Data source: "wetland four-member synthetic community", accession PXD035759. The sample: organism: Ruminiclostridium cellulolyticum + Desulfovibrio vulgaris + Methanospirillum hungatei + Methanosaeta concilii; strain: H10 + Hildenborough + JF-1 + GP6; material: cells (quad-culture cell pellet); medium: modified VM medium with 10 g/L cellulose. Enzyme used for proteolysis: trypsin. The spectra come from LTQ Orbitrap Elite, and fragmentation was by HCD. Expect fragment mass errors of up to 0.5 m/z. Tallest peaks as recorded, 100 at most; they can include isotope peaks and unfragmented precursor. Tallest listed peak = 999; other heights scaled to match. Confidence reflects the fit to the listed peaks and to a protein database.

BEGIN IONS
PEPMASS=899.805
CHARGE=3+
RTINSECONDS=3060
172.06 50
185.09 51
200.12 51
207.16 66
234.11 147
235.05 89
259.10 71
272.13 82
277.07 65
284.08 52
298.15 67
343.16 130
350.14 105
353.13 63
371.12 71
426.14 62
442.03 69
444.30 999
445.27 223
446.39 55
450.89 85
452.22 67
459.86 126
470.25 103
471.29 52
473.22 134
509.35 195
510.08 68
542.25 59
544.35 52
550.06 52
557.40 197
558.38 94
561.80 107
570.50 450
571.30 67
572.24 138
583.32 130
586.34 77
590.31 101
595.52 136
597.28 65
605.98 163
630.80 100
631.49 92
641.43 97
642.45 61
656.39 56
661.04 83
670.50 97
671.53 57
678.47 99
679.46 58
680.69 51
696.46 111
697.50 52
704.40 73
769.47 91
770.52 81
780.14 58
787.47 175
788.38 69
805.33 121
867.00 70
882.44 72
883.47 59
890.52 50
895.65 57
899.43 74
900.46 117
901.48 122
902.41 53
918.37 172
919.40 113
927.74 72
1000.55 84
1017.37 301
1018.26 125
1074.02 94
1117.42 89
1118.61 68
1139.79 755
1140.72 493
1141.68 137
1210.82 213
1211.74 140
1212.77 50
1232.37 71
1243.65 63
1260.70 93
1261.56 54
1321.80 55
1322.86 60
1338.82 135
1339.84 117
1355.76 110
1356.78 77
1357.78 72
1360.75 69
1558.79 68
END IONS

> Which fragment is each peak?
y2+ +SK 234.11, y4+ +PI 444.30, y5+ +I 557.40, y6+ +I 670.50, y7+ +V 769.47, y9+ +GT 927.74, y11+ +PD 1139.79, y11++ 570.50, y12+ +A 1210.82, y12++ 605.98, y13+ +Q 1338.82, b2+ +EM[Oxidation] 277.07, b5+ +VDV 590.31, b6+ +N 704.40, b7+ +T 805.33, b8+ +I 918.37, b8++ 459.86, b9+ +V 1017.37, b11++ +GD 595.52, b12+ +A 1260.70, b15+ +VQA 1558.79, b15++ 780.14, y13-NH3+ 1321.80, y13-H2O++ 661.04, b2-H2O+ 259.10, b4-H2O+ 473.22, b5-H2O+ 572.24, b7-H2O+ 787.47, b9-NH3+ 1000.55, b12-NH3+ 1243.65, y4+ 13C 445.27, y5+ 13C 558.38, b8+ 13C 919.40, b9+ 13C 1018.26, y11+ 13C 1140.72, y12+ 13C 1211.74, b12+ 13C 1261.56, y13+ 13C 1339.84

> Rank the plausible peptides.
EM[Oxidation]VDVNTIVGDAVQAPDGTVIIPISK (99%)